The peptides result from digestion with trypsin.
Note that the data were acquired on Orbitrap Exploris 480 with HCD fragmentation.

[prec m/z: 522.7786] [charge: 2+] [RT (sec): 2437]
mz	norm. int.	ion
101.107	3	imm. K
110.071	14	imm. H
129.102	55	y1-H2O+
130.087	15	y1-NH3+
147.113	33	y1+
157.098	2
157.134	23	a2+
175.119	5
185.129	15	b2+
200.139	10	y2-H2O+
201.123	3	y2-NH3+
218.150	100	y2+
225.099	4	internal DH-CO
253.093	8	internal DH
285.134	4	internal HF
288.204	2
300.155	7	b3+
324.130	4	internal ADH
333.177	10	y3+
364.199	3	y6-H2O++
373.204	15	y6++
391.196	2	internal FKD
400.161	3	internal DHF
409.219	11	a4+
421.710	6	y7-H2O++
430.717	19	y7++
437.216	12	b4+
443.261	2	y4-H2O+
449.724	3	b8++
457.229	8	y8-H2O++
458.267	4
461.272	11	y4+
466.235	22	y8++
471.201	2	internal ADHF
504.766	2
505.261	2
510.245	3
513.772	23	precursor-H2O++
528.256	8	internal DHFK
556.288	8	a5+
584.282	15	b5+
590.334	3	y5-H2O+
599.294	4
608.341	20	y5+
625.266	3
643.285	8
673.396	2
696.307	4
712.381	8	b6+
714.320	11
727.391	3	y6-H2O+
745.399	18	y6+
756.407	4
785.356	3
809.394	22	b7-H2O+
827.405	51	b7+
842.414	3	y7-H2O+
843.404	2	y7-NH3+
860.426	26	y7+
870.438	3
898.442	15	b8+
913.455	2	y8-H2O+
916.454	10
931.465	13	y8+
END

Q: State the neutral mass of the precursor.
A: Result 1043.543 Da; calc: (m/z − 1.00728) × 2.

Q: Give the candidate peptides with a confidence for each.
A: LADHFKDAK (prob. 99%)

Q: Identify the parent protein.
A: Solute-binding component of a broad range amino acid ABC transporter (BraC, Q1MCU5, Rhizobium johnstonii), residues 154 to 162 (other genes whose proteins hold it: 10).

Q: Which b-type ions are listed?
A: b2, b3, b4, b5, b6, b7 and b8.